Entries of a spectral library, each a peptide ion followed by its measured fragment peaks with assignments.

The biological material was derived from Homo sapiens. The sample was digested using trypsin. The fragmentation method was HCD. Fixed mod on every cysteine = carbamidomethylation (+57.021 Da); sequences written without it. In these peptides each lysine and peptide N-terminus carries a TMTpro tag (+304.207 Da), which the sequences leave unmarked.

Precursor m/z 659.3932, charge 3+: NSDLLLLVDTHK
> 110.071 315 "H immonium";
> 120.081 999;
> 136.075 268;
> 156.077 49;
> 157.097 33;
> 175.119 87;
> 183.149 28;
> 187.071 39;
> 197.128 46;
> 199.071 27;
> 227.745 33;
> 230.171 86;
> 233.165 44;
> 233.182 37;
> 235.118 39;
> 239.113 62;
> 240.098 57;
> 242.150 51;
> 244.092 65;
> 253.129 64;
> 257.124 40;
> 294.693 83 "y2 2+";
> 305.215 150 "tag ion";
> 323.227 52;
> 356.204 37;
> 384.715 30;
> 388.288 67;
> 392.247 73;
> 401.760 44;
> 406.263 42;
> 418.299 31;
> 424.245 38;
> 433.274 150;
> 450.317 29;
> 451.321 743 "y1";
> 491.316 134;
> 518.365 39;
> 546.357 169;
> 564.405 331;
> 588.376 91 "y2";
> 621.316 195 "b3";
> 626.384 32;
> 654.380 159;
> 675.435 100;
> 689.424 65 "y3";
> 692.464 121;
> 711.400 99;
> 734.400 256 "b4";
> 768.422 162;
> 786.469 30;
> 803.493 93;
> 804.459 87 "y4";
> 820.520 73;
> 847.483 271 "b5";
> 855.482 32;
> 869.467 105;
> 897.463 691;
> 903.529 49 "y5";
> 906.008 35;
> 960.568 105 "b6";
> 1016.525 74;
> 1044.531 361;
> 1073.652 31 "b7";
> 1157.618 46
Certainty: 0.98

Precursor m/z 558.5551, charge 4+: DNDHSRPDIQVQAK
> 110.071 227 "H immonium";
> 120.081 91;
> 155.081 92;
> 175.119 87;
> 222.157 139;
> 228.134 57;
> 230.170 121;
> 297.201 204;
> 305.215 141 "tag ion";
> 316.707 142;
> 321.225 108;
> 379.691 58;
> 385.234 59;
> 388.289 64;
> 408.862 102;
> 414.533 323 "b8 3+";
> 414.867 628;
> 420.241 168 "b1";
> 451.321 659 "y1";
> 452.897 75;
> 457.903 69;
> 458.237 161;
> 485.580 90;
> 485.916 147;
> 490.294 61;
> 494.914 72 "b10 3+";
> 495.247 197;
> 515.254 55 "b6 2+";
> 522.357 754 "y2";
> 585.303 56;
> 593.278 72;
> 612.786 70 "b8-NH3 2+";
> 613.281 86;
> 619.337 56;
> 621.294 710 "b8 2+";
> 621.796 999 "b8 2+ iso1";
> 632.405 57 "y3-H2O";
> 633.393 262 "y3-NH3";
> 649.310 303 "b3";
> 650.416 223 "y3";
> 677.838 280 "b9 2+";
> 678.338 422 "b9 2+ iso1";
> 686.349 83;
> 686.850 182;
> 704.388 63;
> 727.866 92;
> 728.370 191;
> 733.854 77;
> 741.864 356 "b10 2+";
> 742.367 751;
> 749.484 67 "y4";
> 769.388 66;
> 777.902 126;
> 780.418 55;
> 791.900 89;
> 955.461 85;
> 956.463 183;
> 957.460 221;
> 959.483 65;
> 960.472 114;
> 961.479 115;
> 962.482 117;
> 963.471 78;
> 1004.469 55
Certainty: 0.99

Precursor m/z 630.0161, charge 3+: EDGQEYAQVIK
> 110.071 251;
> 112.087 45;
> 119.049 36;
> 120.081 41;
> 136.075 999 "Y immonium";
> 175.119 139;
> 182.129 40;
> 183.113 48;
> 200.102 99 "AQ internal";
> 200.139 63;
> 207.113 59 "YA-CO internal";
> 227.103 36;
> 227.752 86;
> 230.170 112;
> 232.140 135;
> 233.181 73;
> 235.107 61 "YA internal";
> 241.081 51;
> 262.151 65;
> 272.171 62;
> 305.215 178 "tag ion";
> 323.226 91;
> 367.685 69;
> 375.285 42;
> 388.289 61;
> 403.279 80;
> 418.299 129;
> 432.208 102;
> 433.274 54;
> 434.256 112 "b1";
> 451.320 556 "y1";
> 461.306 57;
> 502.351 87;
> 549.285 110 "b2";
> 561.333 67;
> 564.404 596 "y2";
> 602.410 65;
> 606.304 104 "b3";
> 608.326 40;
> 623.332 66;
> 663.472 168 "y3";
> 674.415 36;
> 675.418 48;
> 734.363 269 "b4";
> 774.500 51 "y4-NH3";
> 791.532 35 "y4";
> 792.535 43;
> 828.481 39;
> 835.412 61 "a5";
> 846.389 56;
> 863.406 628 "b5";
> 863.573 46;
> 872.501 40;
> 1026.471 73 "b6";
> 1027.470 114;
> 1097.506 84 "b7";
> 1097.637 39;
> 1098.506 89 "b7 iso1";
> 1098.653 100;
> 1099.647 155;
> 1102.648 98;
> 1103.655 131;
> 1105.655 144;
> 1226.561 47
Certainty: 0.99

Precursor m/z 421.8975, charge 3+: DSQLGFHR
> 110.071 469 "H immonium";
> 112.087 31 "R-NH3 immonium";
> 116.070 27;
> 120.081 233 "F immonium";
> 136.075 22;
> 155.092 38;
> 156.076 34;
> 156.592 77 "y2 2+";
> 157.060 20;
> 157.108 21 "y1-H2O";
> 158.092 61 "y1-NH3";
> 175.119 464 "y1";
> 177.102 61;
> 197.128 59;
> 216.098 24 "SQ internal";
> 230.127 50 "y3 2+";
> 230.171 26;
> 231.138 35;
> 236.130 22;
> 245.135 21;
> 252.145 88;
> 253.649 47;
> 258.637 69 "y4 2+";
> 277.140 37;
> 278.124 29;
> 285.134 42 "FH internal";
> 295.151 140 "y2-NH3";
> 305.215 99 "tag ion";
> 312.177 225 "y2";
> 322.242 28;
> 324.145 60;
> 342.156 73 "GFH internal";
> 343.196 40;
> 348.258 22;
> 370.695 24 "y6-NH3 2+";
> 376.253 20;
> 420.242 490 "b1";
> 442.219 25 "y3-NH3";
> 451.321 42;
> 452.251 38;
> 456.235 31;
> 459.246 158 "y3";
> 475.321 24;
> 479.280 91 "a2";
> 481.229 51;
> 489.263 148 "b2-H2O";
> 499.240 110 "y4-NH3";
> 506.291 136;
> 507.274 438 "b2";
> 516.266 999 "y4";
> 523.288 75;
> 524.300 479;
> 548.373 58;
> 588.295 53;
> 607.337 197 "a3";
> 612.324 37 "y5-NH3";
> 617.322 71 "b3-H2O";
> 618.307 42 "b3-NH3";
> 629.350 323 "y5";
> 635.332 458 "b3";
> 639.333 34;
> 740.381 79 "y6-NH3";
> 788.411 22 "b5-NH3";
> 805.438 24 "b5"
Certainty: 0.99

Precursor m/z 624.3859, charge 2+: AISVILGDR
> 110.071 365;
> 112.087 83 "R-NH3 immonium";
> 115.086 46;
> 116.070 75;
> 120.081 62;
> 120.738 42;
> 120.849 41;
> 121.518 39;
> 136.075 95;
> 158.092 111 "y1-NH3";
> 175.119 999 "y1";
> 227.754 122;
> 230.172 93;
> 233.182 58;
> 248.124 40;
> 273.119 75 "y2-NH3";
> 300.191 55 "ISV internal";
> 305.215 121 "tag ion";
> 330.141 93 "y3-NH3";
> 347.167 77 "y3";
> 376.250 180 "b1";
> 384.747 41;
> 404.285 46;
> 418.299 71;
> 443.225 103 "y4-NH3";
> 451.320 111;
> 460.251 107 "y4";
> 489.339 100 "b2";
> 489.696 39;
> 556.306 43 "y5-NH3";
> 558.358 73 "b3-H2O";
> 573.333 69 "y5";
> 576.366 174 "b3";
> 590.347 61;
> 592.346 52;
> 593.389 42;
> 615.387 78 "prec-H2O 2+";
> 636.404 50;
> 647.444 49 "a4";
> 657.426 77 "b4-H2O";
> 672.405 50 "y6";
> 675.436 289 "b4";
> 759.435 114 "y7";
> 788.521 179 "b5";
> 872.524 73 "y8";
> 901.609 43 "b6";
> 943.563 46;
> 997.571 40;
> 1015.592 58;
> 1018.597 71;
> 1023.542 52;
> 1068.622 40;
> 1069.607 158;
> 1072.621 79;
> 1074.627 131;
> 1085.628 251;
> 1086.626 860;
> 1087.627 989;
> 1090.638 676;
> 1091.641 676;
> 1092.643 837;
> 1093.796 50;
> 1114.623 56;
> 1119.624 53
Certainty: 0.99